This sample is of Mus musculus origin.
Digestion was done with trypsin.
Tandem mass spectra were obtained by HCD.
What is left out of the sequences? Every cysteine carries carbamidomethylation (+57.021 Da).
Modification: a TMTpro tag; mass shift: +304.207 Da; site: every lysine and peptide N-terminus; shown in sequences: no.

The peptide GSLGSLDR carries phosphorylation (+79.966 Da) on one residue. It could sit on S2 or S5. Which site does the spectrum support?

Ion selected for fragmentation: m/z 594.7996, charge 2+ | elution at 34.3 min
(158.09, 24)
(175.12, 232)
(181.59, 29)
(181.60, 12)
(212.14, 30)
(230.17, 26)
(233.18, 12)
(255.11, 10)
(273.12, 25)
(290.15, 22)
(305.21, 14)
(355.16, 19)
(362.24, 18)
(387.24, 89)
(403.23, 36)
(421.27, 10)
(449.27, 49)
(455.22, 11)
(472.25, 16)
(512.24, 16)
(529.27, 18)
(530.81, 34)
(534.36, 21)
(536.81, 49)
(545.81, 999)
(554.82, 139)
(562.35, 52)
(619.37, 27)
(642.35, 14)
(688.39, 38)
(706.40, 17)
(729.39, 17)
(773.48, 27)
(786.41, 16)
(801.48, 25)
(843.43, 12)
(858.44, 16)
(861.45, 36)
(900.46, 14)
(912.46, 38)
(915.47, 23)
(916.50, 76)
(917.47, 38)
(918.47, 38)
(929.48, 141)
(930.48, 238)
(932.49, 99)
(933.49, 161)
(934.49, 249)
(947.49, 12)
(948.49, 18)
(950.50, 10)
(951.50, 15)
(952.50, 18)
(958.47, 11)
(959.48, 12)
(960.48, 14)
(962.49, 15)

So it is S5: GSLGS[Phospho]LDR. ion(s): b2 at 449.27, b3 at 562.35 and b4 at 619.37 | fits: S5 | does not fit: S2.

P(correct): 99%
Peak annotations: 175.12 is y1 | 290.15 is y2 | 403.23 is y3 | 362.24 is b1 | 449.27 is b2 | 562.35 is b3 | 619.37 is b4 | 158.09 is y1-17 | 273.12 is y2-17 | 472.25 is y4-98 | 529.27 is y5-98 | 642.35 is y6-98 | 729.39 is y7-98 | 688.39 is b5-98 | 801.48 is b6-98 | 916.50 is b7-98 | 421.27 is a2 | 534.36 is a3 | 545.81 is precursor-98(2+) | 305.21 is tag ion